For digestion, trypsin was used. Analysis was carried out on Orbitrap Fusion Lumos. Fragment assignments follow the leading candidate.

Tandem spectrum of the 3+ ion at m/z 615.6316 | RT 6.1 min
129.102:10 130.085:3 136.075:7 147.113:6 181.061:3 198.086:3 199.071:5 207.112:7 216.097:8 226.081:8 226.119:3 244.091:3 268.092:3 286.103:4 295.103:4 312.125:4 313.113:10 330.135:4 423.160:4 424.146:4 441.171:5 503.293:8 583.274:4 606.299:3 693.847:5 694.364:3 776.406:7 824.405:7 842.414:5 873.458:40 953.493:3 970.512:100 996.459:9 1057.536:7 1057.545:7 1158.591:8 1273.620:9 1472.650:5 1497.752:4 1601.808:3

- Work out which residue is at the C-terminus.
  Residue: lysine (K).

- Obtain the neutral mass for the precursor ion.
  It comes to 1843.873 Da, via (m/z − 1.00728) × 3.

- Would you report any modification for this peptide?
  Yes, the peptide is modified: carbamidomethylation on C11.

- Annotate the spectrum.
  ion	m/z
y1	147.113
y5	503.293
y7	776.406
y8	873.458
y9	970.512
y10	1057.545
y11	1158.591
y12	1273.620
b2	244.091
y1-18	129.102
y1-17	130.085
y9-17	953.493
b2-18	226.081
b3-18	313.113
b4-18	441.171
a2	216.097

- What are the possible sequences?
  ENSQLDTSPPC(+57.02)LGGNKK - secure

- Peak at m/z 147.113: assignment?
  That peak, m/z 147.113, is y1: the last residue (K), charge 1+.